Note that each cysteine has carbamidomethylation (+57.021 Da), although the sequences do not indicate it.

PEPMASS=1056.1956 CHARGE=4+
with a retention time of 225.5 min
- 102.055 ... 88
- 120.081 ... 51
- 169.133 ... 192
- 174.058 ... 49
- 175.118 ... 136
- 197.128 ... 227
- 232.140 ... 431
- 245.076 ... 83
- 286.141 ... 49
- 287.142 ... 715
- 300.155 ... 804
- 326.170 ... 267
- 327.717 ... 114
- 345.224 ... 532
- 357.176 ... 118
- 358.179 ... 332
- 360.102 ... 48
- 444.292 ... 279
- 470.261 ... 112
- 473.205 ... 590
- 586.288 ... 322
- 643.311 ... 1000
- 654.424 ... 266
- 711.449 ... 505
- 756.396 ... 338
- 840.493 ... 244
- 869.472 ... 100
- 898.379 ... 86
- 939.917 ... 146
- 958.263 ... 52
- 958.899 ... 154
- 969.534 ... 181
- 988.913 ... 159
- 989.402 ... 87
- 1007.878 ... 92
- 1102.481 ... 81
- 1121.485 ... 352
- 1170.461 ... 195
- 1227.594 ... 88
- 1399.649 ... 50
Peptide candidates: {"MLADLGLIGT(ph)IGEDDEVPVEPES(ph)DS(ph)GDEEEEGPIVLGR": "tentative"}
Precursor neutral mass: 4220.753 Da
Matched peaks: 175.12 = y_1 | 232.14 = y_2 | 345.22 = y_3 | 444.29 = y_4 | 654.42 = y_6 | 327.72 = y_6²⁺ | 711.45 = y_7 | 840.49 = y_8 | 969.53 = y_9 | 988.91 = y_18-H3PO4²⁺ | 286.14 = internal DLG | 300.16 = internal LAD | 326.17 = internal EVP | 357.18 = internal ADLG | 360.10 = internal EDD | 102.06 = immonium E

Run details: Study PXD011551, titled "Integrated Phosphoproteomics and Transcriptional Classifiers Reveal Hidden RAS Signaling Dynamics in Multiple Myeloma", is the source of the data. Source species: Homo sapiens. Conditions of this sample: health: multiple myeloma; strain: AMO-1; extract: phosphopeptide enrichment (Fe3+-IMAC). The protease here was trypsin. The peptide ions were fragmented by HCD; the mass spectrometer was Q Exactive Plus.